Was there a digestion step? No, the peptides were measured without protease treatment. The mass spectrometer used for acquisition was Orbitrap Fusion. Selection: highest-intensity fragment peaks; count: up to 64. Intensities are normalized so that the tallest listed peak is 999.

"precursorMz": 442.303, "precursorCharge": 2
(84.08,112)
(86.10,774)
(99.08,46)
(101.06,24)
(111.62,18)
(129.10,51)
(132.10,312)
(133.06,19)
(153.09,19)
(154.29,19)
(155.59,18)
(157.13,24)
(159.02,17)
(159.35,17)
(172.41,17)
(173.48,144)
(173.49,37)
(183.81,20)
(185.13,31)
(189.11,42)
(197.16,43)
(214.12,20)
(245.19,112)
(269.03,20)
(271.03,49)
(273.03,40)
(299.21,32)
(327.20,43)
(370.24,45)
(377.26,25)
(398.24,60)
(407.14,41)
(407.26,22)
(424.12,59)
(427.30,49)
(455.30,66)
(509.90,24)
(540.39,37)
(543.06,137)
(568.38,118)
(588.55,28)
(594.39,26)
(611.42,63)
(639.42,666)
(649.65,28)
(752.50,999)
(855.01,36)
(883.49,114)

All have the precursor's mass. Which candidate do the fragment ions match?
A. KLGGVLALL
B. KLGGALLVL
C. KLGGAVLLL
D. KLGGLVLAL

It's A: KLGGVLALL. Matched b and y ions per candidate: 7 for A, 3 for B, 5 for C and 4 for D.

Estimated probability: 95%
Annotated peaks: 84.08: imm(K-NH3), 86.10: imm(L/I), 132.10: y(1), 157.13: int(LA-CO), 185.13: int(LA), 214.12: int(GGV), 245.19: y(2), 299.21: b(3), 327.20: int(LGGV), 427.30: a(5), 455.30: b(5), 540.39: a(6), 568.38: b(6), 611.42: a(7), 639.42: b(7), 752.50: b(8)